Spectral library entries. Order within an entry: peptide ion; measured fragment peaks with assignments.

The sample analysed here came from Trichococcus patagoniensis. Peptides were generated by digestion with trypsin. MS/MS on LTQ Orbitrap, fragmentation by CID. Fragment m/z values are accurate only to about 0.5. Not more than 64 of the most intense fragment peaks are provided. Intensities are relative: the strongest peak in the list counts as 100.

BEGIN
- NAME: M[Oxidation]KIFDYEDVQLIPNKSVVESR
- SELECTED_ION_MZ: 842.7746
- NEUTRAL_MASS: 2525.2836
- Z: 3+
262.3(2.3)
276.0(4.6) b2
325.2(2.0)
389.2(10.6) b3
390.1(2.5) b3 13C
391.4(2.2)
508.3(6.2)
564.9(3.5) y10++
634.9(2.0)
643.0(2.0)
651.4(3.4) b5
667.6(3.5)
676.4(5.4)
677.3(2.8)
685.2(3.0)
700.0(9.4) b11++
734.9(6.5) y13++
735.7(2.6)
754.2(3.6)
792.5(2.4) y14++
793.2(2.1)
794.1(3.0)
804.1(4.1)
806.8(4.0)
815.7(5.6)
821.5(29.1)
822.2(14.8)
823.7(2.0)
824.7(4.0)
831.3(2.4)
833.9(2.9)
857.6(2.3)
938.4(20.2) y16++
939.1(18.4)
940.0(3.8)
985.9(3.1)
995.8(14.4) y17++
996.6(18.4)
1010.1(2.3)
1015.4(44.1) y9
1016.6(16.2) y9 13C
1019.2(2.4)
1058.2(10.0) b8
1060.8(4.2)
1061.8(2.3)
1069.3(36.1) y18++
1070.0(100.0)
1071.3(2.7)
1077.8(2.2)
1101.6(2.7)
1123.5(2.8)
1125.8(34.2) y19++
1126.8(55.3)
1128.5(5.8) y10
1133.1(9.4) b19++
1133.8(5.8)
1157.7(2.7)
1172.9(2.3)
1236.5(2.0)
1285.4(2.8) b10
1369.6(4.2) y12
1398.3(4.8)
1511.5(6.2) b12
1512.4(7.3)
END
Match confidence: 0.99